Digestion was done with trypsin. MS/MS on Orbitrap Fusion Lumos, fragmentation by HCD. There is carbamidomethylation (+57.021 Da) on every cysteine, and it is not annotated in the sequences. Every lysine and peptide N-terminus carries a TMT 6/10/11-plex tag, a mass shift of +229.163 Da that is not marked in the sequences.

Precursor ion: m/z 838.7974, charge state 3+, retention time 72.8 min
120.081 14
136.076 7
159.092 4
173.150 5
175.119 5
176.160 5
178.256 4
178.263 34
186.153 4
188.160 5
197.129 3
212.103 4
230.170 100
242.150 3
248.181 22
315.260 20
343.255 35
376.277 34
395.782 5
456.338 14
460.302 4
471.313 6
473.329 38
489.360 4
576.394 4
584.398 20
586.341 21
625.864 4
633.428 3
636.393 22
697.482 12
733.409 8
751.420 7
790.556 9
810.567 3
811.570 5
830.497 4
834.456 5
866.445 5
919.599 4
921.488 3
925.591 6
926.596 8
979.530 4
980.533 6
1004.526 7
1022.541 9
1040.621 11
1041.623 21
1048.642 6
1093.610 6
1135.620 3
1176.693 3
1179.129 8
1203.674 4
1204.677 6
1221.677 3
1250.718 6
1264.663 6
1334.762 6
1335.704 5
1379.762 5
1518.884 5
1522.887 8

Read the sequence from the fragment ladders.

The precursor, m/z 838.7974 with charge state 3+, has neutral mass 2513.370 Da.

y ions read from the C-terminal end; the starting point is water plus a proton (19.018):
y1 376.277: +357.259 = K(+229.16)
y3 790.556: +414.279 = a mass that would fit G + K(+229.16)
y4 919.599: +129.043 = E
y5 1048.642: +129.043 = E
y7 1250.718: +202.076 = a mass that would fit A + M, or D + S, or T + T
y8 1379.762: +129.044 = E
The whole peptide (MH+) lies 1134.62 above the last y ion, matching a gap, not read here

b ladder, starting at 1.007 for a proton, read from the N-terminus:
b1 343.255: +342.248 = L/I with the terminal +229.16
b2 471.313: +128.058 = Q
b3 586.341: +115.028 = D
b4 733.409: +147.068 = F
b5 834.456: +101.047 = T
b6 921.488: +87.032 = S
b7 1022.541: +101.053 = T
b8 1135.620: +113.079 = L/I
b9 1264.663: +129.043 = E
b10 1335.704: +71.041 = A

From b 1335.704, y 1048.642 and the neutral mass: 131.04 = M

Reading, N- to C-terminus: LQDFTSTLEAMEE(414.279 Da)K (unresolved stretches are given as masses). L = Leu or Ile.

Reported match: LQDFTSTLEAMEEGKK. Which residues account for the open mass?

414.279 = GK[+229.1629] (calculated 414.279)
Whole peptide: calculated 2513.366 Da, measured 2513.370.

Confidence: 99%
Annotated peaks: 376.277 -> y1+, 790.556 -> y3+, 395.782 -> y3++, 919.599 -> y4+, 460.302 -> y4++, 1048.642 -> y5+, 1250.718 -> y7+, 625.864 -> y7++, 1379.762 -> y8+, 343.255 -> b1+, 471.313 -> b2+, 586.341 -> b3+, 733.409 -> b4+, 834.456 -> b5+, 921.488 -> b6+, 1022.541 -> b7+, 1135.620 -> b8+, 1264.663 -> b9+, 1335.704 -> b10+, 1004.526 -> b7-H2O+, 315.260 -> a1+, 120.081 -> immonium F, 230.170 -> tag ion
Another precursor seems to contribute: IIQLLDDYPK (2+, m/z 838.51): 456.338 -> b2+, 473.329 -> y2+, 584.398 -> b3+, 636.393 -> y3+, 697.482 -> b4+, 751.420 -> y4+, 810.567 -> b5+, 866.445 -> y5+, 925.591 -> b6+, 979.530 -> y6+, 1040.621 -> b7+